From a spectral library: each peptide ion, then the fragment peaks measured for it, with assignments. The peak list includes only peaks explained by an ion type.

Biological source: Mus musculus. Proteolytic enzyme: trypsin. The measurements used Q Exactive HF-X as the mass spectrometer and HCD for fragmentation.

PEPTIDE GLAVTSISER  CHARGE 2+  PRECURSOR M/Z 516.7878
1) 86.097=100% "imm(L/I)"
2) 143.118=73% "a2+"
3) 171.113=68% "b2+"
4) 692.357=64% "y6+"
5) 242.150=55% "b3+"
6) 72.081=29% "imm(V)"
7) 175.119=29% "y1+"
8) 862.465=24% "y8+"
9) 791.427=22% "y7+"
10) 591.308=21% "y5+"
11) 391.192=11% "y3+"
12) 201.123=7% "internal VT"
13) 84.045=4% "imm(E-H2O)"
Assignment confidence: almost certain

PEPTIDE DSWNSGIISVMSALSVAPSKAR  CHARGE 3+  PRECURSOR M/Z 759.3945
1) 159.092=100% "imm(W)"
2) 815.471=53% "y8+"
3) 629.372=40% "y6+"
4) 558.336=38% "y5+"
5) 928.550=36% "y9+"
6) 1217.666=33% "y12+"
7) 1086.624=30% "y11+"
8) 728.443=22% "y7+"
9) 371.134=19% "b3-H2O+"
10) 1403.772=17% "y14+"
11) 887.499=16% "y18++"
12) 175.119=16% "y1+"
13) 999.595=16% "y10+"
14) 702.389=15% "y14++"
15) 202.082=13% "internal NS"
16) 185.128=13% "internal AL"
17) 944.517=12% "y19++"
18) 609.333=10% "y12++"
19) 301.127=9% "internal WN"
20) 259.104=9% "internal NSG"
21) 201.123=8% "internal IS"
22) 1316.732=8% "y13+"
23) 372.190=8% "internal NSGI"
24) 1516.849=8% "y15+"
25) 258.145=7% "internal SGI"
26) 175.072=6% "a2+"
27) 203.066=6% "b2+"
28) 1200.629=4% "y12-NH3+"
Assignment confidence: almost certain

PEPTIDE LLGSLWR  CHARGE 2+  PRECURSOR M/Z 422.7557
1) 86.097=100% "imm(L/I)"
2) 199.181=48% "a2+"
3) 618.336=40% "y5+"
4) 159.092=9% "imm(W)"
5) 175.119=9% "y1+"
6) 227.175=8% "b2+"
7) 731.421=6% "y6+"
8) 344.173=3% "y2-NH3+"
9) 300.172=2% "internal LW"
10) 361.199=2% "y2+"
11) 474.286=2% "y3+"
12) 387.202=2% "internal SLW"
13) 561.316=2% "y4+"
14) 600.332=1% "y5-H2O+"
15) 601.315=1% "y5-NH3+"
Assignment confidence: almost certain

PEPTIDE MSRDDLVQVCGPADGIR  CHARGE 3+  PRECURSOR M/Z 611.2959
1) 788.371=100% "y8+"
2) 718.318=81% "b6+"
3) 817.386=68% "b7+"
4) 345.224=64% "y3+"
5) 685.362=60% "y7+"
6) 175.119=56% "y1+"
7) 945.445=49% "b8+"
8) 887.440=45% "y9+"
9) 628.342=38% "y6+"
10) 605.234=37% "b5+"
11) 314.674=28% "y6++"
12) 200.139=18% "internal VQ-CO"
13) 228.134=17% "internal VQ"
14) 531.290=16% "y5+"
15) 288.203=15% "y2+"
16) 460.250=15% "y4+"
17) 1015.499=13% "y10+"
18) 499.246=12% "y10-H2O++"
19) 1204.539=3% "b11+"
20) 1147.515=2% "b10+"
Assignment confidence: almost certain